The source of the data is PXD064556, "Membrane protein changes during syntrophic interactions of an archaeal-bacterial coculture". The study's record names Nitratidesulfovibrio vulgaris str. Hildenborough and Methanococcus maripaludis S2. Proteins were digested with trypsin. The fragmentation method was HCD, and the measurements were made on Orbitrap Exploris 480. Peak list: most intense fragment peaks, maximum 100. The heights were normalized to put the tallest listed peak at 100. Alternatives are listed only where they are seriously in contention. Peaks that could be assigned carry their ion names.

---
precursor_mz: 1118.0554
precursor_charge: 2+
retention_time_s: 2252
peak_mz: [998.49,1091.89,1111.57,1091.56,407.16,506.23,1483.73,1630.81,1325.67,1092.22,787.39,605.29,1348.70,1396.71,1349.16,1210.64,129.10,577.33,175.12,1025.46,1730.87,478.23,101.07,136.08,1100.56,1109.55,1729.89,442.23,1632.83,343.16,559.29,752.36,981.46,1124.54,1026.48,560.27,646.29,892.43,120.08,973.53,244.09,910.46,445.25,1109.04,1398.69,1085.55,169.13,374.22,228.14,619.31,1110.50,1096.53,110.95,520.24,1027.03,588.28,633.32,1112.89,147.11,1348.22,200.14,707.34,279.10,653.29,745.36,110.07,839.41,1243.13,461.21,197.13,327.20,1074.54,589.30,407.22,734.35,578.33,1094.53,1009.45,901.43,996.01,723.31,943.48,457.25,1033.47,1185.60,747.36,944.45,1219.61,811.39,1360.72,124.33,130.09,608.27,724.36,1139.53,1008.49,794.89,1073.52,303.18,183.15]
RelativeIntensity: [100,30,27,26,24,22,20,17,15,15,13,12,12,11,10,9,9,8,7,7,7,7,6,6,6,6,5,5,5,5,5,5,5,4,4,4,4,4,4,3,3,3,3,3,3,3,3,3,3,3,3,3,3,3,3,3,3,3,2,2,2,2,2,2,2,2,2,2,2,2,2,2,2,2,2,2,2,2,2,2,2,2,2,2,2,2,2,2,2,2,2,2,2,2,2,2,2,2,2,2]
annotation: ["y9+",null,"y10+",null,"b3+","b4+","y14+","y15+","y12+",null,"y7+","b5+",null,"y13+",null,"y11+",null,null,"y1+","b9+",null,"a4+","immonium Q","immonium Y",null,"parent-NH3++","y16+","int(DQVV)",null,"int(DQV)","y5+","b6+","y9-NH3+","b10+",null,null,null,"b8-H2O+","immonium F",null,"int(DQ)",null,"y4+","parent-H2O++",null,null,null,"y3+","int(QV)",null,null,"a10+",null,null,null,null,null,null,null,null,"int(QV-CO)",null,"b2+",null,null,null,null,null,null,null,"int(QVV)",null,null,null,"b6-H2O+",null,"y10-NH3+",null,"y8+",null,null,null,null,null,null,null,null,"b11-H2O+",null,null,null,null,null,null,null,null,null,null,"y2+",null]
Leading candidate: YDQVVFSADVIPNPMNAAQR - 99%
Modifications: none | Molecular formula: C98H151N27O31S | Calculated monoisotopic mass: 2234.0790 Da | Precursor error: +7.7 ppm | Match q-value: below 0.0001 | From protein: Ribonuclease J (rnj, Q6M173) | Position in protein: 345-364 | Taxon: Methanococcus maripaludis | Measured neutral mass: 2234.096 Da | Residues the ladder does not order: Y1-D2, P14-M15